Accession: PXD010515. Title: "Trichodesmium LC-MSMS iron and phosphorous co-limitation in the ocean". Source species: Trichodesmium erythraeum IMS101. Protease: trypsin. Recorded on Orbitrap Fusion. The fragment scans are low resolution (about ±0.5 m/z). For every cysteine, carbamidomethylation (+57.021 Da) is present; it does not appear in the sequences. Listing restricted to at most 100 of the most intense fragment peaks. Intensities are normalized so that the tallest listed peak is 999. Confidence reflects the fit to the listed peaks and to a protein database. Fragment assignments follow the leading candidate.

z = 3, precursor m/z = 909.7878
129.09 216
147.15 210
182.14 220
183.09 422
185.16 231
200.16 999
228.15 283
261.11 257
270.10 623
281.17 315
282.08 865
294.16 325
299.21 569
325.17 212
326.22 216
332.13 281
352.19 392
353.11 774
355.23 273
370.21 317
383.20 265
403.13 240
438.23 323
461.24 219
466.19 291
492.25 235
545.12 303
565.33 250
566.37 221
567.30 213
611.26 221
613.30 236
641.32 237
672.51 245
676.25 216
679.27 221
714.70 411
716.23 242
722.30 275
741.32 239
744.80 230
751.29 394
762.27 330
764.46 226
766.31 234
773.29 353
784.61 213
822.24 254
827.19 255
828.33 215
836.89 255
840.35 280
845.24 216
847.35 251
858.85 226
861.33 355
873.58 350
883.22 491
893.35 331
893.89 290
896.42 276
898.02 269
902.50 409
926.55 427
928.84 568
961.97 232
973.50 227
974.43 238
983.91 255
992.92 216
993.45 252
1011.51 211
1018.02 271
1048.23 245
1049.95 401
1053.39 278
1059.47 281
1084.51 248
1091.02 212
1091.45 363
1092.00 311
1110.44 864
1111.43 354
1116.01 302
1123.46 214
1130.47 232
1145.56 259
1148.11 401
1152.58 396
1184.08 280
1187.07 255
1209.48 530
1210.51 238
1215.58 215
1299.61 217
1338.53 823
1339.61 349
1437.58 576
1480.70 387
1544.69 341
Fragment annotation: 129.09 -> y1-H2O; 147.15 -> y1; 200.16 -> a2; 228.15 -> b2; 281.17 -> b3-H2O; 294.16 -> y2; 299.21 -> b3; 352.19 -> b4-H2O; 370.21 -> b4; 466.19 -> b5-NH3; 679.27 -> y12++; 714.70 -> b14++; 836.89 -> y15++; 893.35 -> y16++; 928.84 -> y17++; 974.43 -> y8; 993.45 -> y18++; 1049.95 -> y19++; 1123.46 -> y20++; 1130.47 -> y9; 1215.58 -> y22++
Putative peptide: QVAAIM[+15.9949]LEALQGEGGIRPGDM[+15.9949]TYFK
Confidence in the match: high, 98%
Other contenders: n/a
Calculated monoisotopic mass: 2726.3408 Da
Bond coverage: 15 of 24
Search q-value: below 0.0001
Source protein: Acetylornithine aminotransferase (argD, Q111I1)
Taxon: Trichodesmium erythraeum
Residues the ladder does not order: Q1-V2, Q11-E13, G15-I16, P18-Y23